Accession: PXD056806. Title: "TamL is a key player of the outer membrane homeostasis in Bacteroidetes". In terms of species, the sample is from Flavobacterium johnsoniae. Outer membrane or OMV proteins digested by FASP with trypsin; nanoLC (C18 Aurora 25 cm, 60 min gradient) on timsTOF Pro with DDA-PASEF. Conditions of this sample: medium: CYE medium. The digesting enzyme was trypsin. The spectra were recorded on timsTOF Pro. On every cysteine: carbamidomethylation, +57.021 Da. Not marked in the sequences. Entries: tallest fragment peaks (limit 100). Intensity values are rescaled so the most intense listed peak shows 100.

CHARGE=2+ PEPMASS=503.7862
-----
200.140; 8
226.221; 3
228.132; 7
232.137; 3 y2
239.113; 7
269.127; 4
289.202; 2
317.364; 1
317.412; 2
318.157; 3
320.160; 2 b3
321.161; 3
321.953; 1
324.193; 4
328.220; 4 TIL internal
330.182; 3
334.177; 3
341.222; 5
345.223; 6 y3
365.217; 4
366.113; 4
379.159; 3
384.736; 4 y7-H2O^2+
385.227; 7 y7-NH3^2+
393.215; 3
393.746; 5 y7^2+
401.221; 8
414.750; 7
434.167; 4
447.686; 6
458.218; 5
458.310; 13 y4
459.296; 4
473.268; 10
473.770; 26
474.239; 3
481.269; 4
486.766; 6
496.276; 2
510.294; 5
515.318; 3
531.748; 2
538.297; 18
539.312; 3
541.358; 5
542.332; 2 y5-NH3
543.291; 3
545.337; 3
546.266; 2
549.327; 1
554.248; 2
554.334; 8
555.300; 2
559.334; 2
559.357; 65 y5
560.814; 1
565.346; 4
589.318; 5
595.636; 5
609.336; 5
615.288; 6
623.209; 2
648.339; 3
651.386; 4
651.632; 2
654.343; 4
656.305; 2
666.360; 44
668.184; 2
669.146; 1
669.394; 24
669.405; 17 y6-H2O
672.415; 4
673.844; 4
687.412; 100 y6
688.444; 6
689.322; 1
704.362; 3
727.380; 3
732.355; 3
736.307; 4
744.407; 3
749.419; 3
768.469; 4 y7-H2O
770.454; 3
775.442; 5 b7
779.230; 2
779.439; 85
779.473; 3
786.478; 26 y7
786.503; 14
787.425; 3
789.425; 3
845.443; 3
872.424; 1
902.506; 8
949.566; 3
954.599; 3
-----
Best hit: GYVQTILGR 0.99
Modifications: none
Molecular formula: C45H75N13O13
Monoisotopic mass: 1005.5607 Da
Bond coverage: 6 of 8
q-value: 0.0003
Neutral mass: 1005.558 Da